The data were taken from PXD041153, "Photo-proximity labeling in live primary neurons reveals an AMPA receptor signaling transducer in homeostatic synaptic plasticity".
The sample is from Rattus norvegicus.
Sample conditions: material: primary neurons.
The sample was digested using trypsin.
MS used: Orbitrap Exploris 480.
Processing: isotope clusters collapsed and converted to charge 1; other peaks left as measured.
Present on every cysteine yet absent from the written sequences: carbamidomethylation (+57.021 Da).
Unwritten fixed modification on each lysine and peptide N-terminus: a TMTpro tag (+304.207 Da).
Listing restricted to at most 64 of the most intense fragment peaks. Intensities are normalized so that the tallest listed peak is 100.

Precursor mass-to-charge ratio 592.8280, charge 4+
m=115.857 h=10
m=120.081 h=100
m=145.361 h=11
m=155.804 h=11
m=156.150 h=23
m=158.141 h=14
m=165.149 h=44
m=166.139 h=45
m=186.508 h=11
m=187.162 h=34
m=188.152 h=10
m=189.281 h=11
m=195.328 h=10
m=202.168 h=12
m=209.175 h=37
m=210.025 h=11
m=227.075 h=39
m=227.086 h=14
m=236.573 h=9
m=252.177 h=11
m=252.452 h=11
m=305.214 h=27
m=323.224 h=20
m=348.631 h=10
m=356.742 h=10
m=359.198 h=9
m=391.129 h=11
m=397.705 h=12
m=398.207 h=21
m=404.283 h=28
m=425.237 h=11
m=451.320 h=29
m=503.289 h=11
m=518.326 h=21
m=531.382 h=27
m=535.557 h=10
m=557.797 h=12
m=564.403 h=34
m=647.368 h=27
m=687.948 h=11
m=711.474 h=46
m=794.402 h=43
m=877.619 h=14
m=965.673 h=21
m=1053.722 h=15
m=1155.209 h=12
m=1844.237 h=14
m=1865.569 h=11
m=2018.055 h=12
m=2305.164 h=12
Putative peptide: VNEM[+15.9949]IIGGGM[+15.9949]AFTFLK (prob. 90%)
Modified residues: oxidation on M4 and oxidation on M10
Formula: C95[13C]14H176N20[15N]4O29S2
Calculated mass: 2367.2828 Da
Intensity explained: 36%
From protein: Phosphoglycerate kinase 1 (Pgk1, P16617)
Order not fixed by the main ion series: I5-T13
Labelled peaks:
m=115.857 h=10 "unknown"
m=120.081 h=100 "imm F"
m=145.361 h=11 "unknown"
m=155.804 h=11 "unknown"
m=156.150 h=23 "unknown"
m=158.141 h=14 "unknown"
m=165.149 h=44 "unknown"
m=166.139 h=45 "unknown"
m=186.508 h=11 "unknown"
m=187.162 h=34 "unknown"
m=188.152 h=10 "unknown"
m=189.281 h=11 "unknown"
m=195.328 h=10 "unknown"
m=202.168 h=12 "unknown"
m=209.175 h=37 "unknown"
m=210.025 h=11 "unknown"
m=227.075 h=39 "unknown"
m=227.086 h=14 "unknown"
m=236.573 h=9 "unknown"
m=252.177 h=11 "unknown"
m=252.452 h=11 "unknown"
m=305.214 h=27 "tag ion"
m=323.224 h=20 "unknown"
m=348.631 h=10 "unknown"
m=356.742 h=10 "unknown"
m=359.198 h=9 "unknown"
m=391.129 h=11 "int. NEM[+15.9949]"
m=397.705 h=12 "unknown"
m=398.207 h=21 "unknown"
m=404.283 h=28 "b(1)"
m=425.237 h=11 "unknown"
m=451.320 h=29 "y(1)"
m=503.289 h=11 "unknown"
m=518.326 h=21 "b(2)"
m=531.382 h=27 "unknown"
m=535.557 h=10 "unknown"
m=557.797 h=12 "unknown"
m=564.403 h=34 "y(2)"
m=647.368 h=27 "b(3)"
m=687.948 h=11 "unknown"
m=711.474 h=46 "y(3)"
m=794.402 h=43 "b(4)"
m=877.619 h=14 "unknown"
m=965.673 h=21 "unknown"
m=1053.722 h=15 "unknown"
m=1155.209 h=12 "unknown"
m=1844.237 h=14 "unknown"
m=1865.569 h=11 "unknown"
m=2018.055 h=12 "unknown"
m=2305.164 h=12 "unknown"